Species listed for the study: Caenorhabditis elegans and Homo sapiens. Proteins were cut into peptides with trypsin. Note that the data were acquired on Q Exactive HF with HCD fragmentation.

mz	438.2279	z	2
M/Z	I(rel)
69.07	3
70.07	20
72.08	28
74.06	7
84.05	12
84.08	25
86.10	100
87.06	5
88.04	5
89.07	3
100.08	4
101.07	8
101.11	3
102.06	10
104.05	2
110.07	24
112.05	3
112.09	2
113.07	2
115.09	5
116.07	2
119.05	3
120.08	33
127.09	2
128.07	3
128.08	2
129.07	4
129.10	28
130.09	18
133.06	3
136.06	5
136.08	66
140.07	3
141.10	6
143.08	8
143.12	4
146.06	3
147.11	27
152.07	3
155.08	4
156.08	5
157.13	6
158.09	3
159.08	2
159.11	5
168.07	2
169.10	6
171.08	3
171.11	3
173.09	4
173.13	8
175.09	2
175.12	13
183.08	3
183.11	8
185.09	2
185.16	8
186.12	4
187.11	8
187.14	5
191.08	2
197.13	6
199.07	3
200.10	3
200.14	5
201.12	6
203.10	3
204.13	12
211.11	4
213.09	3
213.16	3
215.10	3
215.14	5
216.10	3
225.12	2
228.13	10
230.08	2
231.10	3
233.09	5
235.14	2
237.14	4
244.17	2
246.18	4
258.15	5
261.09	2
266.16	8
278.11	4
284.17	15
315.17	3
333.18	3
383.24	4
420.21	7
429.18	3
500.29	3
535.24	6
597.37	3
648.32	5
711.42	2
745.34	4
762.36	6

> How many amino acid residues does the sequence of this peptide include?
The peptide has 8 residues.

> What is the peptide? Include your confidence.
INLDSEGK (prob. 99%)

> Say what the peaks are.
{"immonium E-H2O": 84.05, "immonium K-NH3": 84.08, "immonium L/I": 86.10, "immonium N": 87.06, "immonium D": 88.04, "immonium K": 101.11, "immonium E": 102.06, "y1-H2O": 129.10, "y1-NH3": 130.09, "y1": 147.11, "y2-H2O": 186.12, "y2-NH3": 187.11, "a2": 200.14, "y2": 204.13, "b2-NH3": 211.11, "b2": 228.13, "y3-H2O": 315.17, "y3": 333.18, "y4": 420.21, "y5": 535.24, "y6": 648.32, "y7-NH3": 745.34, "y7": 762.36}

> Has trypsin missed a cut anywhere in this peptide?
There are none.

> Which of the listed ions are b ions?
b2.

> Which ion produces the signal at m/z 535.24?
The peak at m/z 535.24 is assigned to y5, which represents the last 5 residues (DSEGK), charge 1+.

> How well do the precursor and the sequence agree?
m/z calculated: 438.2271. Resulting error: +1.9 ppm.